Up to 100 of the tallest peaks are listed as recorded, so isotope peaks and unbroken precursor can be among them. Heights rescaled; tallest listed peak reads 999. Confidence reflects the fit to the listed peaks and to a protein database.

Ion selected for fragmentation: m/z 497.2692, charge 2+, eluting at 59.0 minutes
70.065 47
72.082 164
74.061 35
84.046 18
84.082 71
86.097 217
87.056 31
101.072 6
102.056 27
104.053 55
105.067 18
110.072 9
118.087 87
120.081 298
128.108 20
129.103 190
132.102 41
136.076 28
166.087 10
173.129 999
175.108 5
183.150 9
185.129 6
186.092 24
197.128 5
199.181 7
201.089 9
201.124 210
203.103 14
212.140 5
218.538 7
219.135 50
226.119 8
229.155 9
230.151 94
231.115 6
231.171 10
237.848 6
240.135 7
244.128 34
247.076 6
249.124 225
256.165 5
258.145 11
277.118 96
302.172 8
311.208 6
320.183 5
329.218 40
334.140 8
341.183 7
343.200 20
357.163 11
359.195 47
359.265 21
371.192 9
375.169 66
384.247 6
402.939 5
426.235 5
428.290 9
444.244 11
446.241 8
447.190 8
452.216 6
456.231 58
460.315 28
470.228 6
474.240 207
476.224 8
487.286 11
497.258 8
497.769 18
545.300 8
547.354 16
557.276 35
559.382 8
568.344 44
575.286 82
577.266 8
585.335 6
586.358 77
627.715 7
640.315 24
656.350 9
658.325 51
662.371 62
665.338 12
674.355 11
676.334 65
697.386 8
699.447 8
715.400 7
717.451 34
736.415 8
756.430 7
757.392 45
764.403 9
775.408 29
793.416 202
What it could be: {"SIMDKVTTV": "99%"}
Modified residues: none; Formula: C42H76N10O15S; Monoisotopic mass: 992.5212 Da; Mass error: +2.6 ppm; Matched intensity: 59%; Backbone bonds with an ion: 7 of 8; From protein: Myotubularin-related protein 13 (SBF2, Q86WG5); Organism: Homo sapiens; Observed mass: 992.524 Da
Annotated peaks:
imm. V: 72.082
imm. T: 74.061
imm. K-NH3: 84.082
imm. L/I: 86.097
imm. M: 104.053
y1: 118.087
a2: 173.129
internal TT-CO: 175.108
b2: 201.124
internal TT: 203.103
y2: 219.135
internal DK: 244.128
internal MD: 247.076
y3-H2O: 302.172
internal KVT-H2O: 311.208
y3: 320.183
internal KVT: 329.218
internal DKV: 343.200
internal MDK: 375.169
internal DKVT: 444.244
b4: 447.190
internal MDKV: 474.240
y5: 547.354
b5-H2O: 557.276
b5: 575.286
b6-H2O: 656.350
y6: 662.371
b6: 674.355
b7-H2O: 757.392
b7: 775.408
y7: 793.416
Likely interfering peptide: FEGTVTKVI, charge 2, m/z 497.29; its peaks: y1 132.102, y2 231.171, b2 277.118, b3 334.140, y3 359.265, y4 460.315, y5 559.382, y7 717.451

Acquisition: The biological source of the sample is Homo sapiens. Recorded for this sample: extract: MHC class I immunoprecipitated peptides. Enzyme: none (no digestion step). MS/MS acquired on orbitrap.